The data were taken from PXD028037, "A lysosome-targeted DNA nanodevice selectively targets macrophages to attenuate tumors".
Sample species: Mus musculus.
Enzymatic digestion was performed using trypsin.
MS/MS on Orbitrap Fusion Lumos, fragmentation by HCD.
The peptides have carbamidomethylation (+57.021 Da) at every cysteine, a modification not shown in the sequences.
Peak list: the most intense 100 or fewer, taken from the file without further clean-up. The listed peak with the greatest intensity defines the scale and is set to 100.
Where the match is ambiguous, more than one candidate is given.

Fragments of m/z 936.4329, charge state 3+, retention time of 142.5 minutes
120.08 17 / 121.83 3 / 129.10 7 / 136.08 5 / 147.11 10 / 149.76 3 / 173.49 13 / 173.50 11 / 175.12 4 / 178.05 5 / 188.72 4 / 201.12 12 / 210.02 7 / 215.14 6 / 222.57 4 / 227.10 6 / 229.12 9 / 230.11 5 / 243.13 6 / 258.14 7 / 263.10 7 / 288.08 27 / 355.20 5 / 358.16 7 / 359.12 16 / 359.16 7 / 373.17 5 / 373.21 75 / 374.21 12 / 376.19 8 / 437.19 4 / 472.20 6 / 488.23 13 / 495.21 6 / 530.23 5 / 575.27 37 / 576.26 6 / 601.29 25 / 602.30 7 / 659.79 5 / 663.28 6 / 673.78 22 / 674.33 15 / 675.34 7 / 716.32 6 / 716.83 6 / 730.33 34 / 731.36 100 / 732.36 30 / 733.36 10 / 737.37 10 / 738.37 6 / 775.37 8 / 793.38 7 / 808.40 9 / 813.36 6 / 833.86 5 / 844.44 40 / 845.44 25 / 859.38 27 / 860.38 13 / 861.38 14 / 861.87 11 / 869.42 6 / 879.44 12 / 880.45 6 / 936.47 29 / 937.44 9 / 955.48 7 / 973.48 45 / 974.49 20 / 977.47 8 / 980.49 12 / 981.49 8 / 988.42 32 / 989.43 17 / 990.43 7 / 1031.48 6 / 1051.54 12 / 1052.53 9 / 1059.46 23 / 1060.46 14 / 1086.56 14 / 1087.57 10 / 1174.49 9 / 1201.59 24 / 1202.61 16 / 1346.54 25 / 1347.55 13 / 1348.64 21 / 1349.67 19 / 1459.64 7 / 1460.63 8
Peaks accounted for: [(147.11, "y1 +K"), (373.21, "y3 +PE"), (488.23, "y4 +D"), (575.27, "y5 +S"), (674.33, "y6 +V"), (731.36, "y7 +G"), (844.44, "y8 +I"), (973.48, "y9 +E"), (1086.56, "y10 +I"), (1201.59, "y11 +D"), (1348.64, "y12 +F"), (359.16, "b3 +SRD"), (601.29, "b5 +EI"), (730.33, "b6 +E"), (859.38, "b7 +E"), (988.42, "b8 +E"), (1059.46, "b9 +A"), (530.23, "b9++"), (1174.49, "b10 +N[Deamidated]"), (1346.54, "b12 +GD"), (673.78, "b12++"), (1459.64, "b13 +I"), (129.10, "y1-H2O"), (258.14, "y2-H2O"), (355.20, "y3-H2O"), (955.48, "y9-H2O"), (808.40, "y15-H2O++"), (201.12, "internal DI-CO"), (215.14, "internal EI-CO"), (227.10, "internal PE"), (229.12, "internal DI"), (243.13, "internal EI"), (263.10, "internal FD"), (288.08, "internal N[Deamidated]GD"), (358.16, "internal DEI"), (359.12, "internal AN[Deamidated]GD"), (376.19, "internal DIF"), (120.08, "imm(F)"), (374.21, "y3 13C"), (602.30, "b5 13C"), (732.36, "y7 13C"), (733.36, "y7 13C2"), (974.49, "y9 13C"), (989.43, "b8 13C"), (990.43, "b8 13C2"), (1060.46, "b9 13C"), (1087.57, "y10 13C"), (1460.63, "b13 13C")]
Ranked matches:
1. SRDEIEEEAN[Deamidated]GDIFDIEIGVSDPEK (very strong)
PTMs: deamidation on N10
Calculated mass: 2806.2669 Da
Mass error: +3.6 ppm
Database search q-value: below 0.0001
Protein: Sorting nexin-2 (Snx2, Q9CWK8)
Observed mass: 2806.277 Da
Order taken from the database: S1-D3, E4-I5, G11-D12, P23-E24